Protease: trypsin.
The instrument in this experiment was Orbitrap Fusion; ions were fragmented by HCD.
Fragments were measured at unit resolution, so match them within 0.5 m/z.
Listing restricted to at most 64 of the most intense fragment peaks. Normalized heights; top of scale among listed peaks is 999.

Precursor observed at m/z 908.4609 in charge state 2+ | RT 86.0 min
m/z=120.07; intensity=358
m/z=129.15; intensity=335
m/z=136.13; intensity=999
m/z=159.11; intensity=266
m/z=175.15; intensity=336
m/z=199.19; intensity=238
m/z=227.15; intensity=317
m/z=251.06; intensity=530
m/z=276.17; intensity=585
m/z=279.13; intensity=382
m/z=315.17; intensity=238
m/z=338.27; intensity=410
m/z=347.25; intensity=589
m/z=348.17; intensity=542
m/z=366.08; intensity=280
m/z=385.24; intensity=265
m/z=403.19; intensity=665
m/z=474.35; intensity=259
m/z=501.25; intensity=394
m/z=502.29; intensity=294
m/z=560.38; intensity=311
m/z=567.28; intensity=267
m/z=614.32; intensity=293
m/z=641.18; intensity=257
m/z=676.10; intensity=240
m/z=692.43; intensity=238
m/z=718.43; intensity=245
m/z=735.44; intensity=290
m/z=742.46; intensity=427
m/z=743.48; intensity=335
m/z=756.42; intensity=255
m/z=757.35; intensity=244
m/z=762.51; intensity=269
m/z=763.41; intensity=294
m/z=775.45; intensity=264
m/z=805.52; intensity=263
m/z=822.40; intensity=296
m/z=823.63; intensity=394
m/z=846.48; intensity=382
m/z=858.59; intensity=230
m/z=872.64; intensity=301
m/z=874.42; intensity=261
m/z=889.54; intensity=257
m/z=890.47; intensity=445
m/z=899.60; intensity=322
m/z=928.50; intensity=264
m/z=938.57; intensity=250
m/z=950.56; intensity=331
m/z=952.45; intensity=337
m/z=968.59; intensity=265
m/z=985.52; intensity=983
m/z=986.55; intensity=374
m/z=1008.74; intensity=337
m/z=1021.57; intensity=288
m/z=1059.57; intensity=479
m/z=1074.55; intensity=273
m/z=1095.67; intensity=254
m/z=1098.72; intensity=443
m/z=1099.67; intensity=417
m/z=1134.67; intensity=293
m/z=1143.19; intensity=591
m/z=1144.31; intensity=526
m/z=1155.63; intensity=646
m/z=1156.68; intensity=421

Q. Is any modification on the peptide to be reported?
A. None.

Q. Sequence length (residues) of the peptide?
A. It contains 18 residues.

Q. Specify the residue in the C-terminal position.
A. R = arginine.

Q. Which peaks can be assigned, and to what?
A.
175.15,y1
501.25,y5
614.32,y6
742.46,y8
928.50,y10
985.52,y11
1098.72,y12
1155.63,y13
735.44,y15 2+
718.43,b6
1074.55,b10
968.59,y11-NH3
276.17,y2 or b2
347.25,y3 or b3
899.60,prec-H2O 2+
159.11,imm(W)
986.55,y11 isotope
1156.68,y13 isotope

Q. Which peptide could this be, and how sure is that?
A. FQAWQGLGADGAIGPATR
Conf.: 0.98

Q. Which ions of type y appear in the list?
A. y1, y5, y6, y8, y10, y11, y12, y13 and y15.

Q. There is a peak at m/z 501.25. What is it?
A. Ion: y5. m/z: 501.25. Corresponds to the last 5 residues (GPATR), charge 1+.

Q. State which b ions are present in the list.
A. b6 and b10.